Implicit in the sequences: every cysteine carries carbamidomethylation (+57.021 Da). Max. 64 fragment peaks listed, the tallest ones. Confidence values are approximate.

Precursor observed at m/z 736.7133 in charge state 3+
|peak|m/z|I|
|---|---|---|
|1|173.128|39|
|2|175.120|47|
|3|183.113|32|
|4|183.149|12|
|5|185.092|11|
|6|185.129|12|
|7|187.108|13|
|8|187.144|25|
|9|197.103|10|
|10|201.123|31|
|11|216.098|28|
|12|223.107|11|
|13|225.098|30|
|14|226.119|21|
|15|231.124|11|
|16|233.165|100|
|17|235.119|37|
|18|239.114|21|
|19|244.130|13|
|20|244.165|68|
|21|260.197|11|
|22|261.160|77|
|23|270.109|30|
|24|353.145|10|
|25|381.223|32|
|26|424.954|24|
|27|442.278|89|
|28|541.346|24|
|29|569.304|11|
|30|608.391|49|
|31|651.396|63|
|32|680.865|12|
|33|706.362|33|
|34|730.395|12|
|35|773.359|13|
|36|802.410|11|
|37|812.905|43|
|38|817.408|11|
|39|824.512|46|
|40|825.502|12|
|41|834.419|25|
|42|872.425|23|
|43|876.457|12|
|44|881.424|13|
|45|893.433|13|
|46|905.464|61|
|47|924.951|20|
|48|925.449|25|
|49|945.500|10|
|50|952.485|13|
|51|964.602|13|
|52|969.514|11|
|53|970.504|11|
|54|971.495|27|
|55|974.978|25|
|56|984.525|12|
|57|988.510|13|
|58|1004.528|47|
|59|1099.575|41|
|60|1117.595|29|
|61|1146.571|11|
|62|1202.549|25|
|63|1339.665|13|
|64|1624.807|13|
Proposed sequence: LFVSHGLDQNQQFRDYIK 0.90
Monoisotopic mass: 2207.1124 Da | Mass error: +2.6 ppm | Backbone bonds with an ion: 8 of 17 | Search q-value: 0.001 | Measured neutral mass: 2207.118 Da | Residues the ladder does not order: L1-F2, G6-D8, Q9-Q11, Q12-D15, I17-K18
Explained peaks:
| m/z | ion |
|---|---|
| 233.165 | a2 |
| 261.160 | b2 |
| 812.905 | y13^2 |
| 925.449 | y15^2 isotope |
| 974.978 | b16^2 |
| 872.425 | y14-18^2 |
| 924.951 | y15^2 |
| 1339.665 | y10 |
| 1624.807 | y13 |
| 952.485 | y7-17 |
| 893.433 | b15^2 |
| 881.424 | y14^2 |
| 260.197 | y2 |
| 969.514 | y7 |

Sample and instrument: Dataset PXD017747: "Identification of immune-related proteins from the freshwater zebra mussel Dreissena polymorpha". The sample was obtained from Dreissena polymorpha. Cleaved with trypsin. Measured on Q Exactive HF.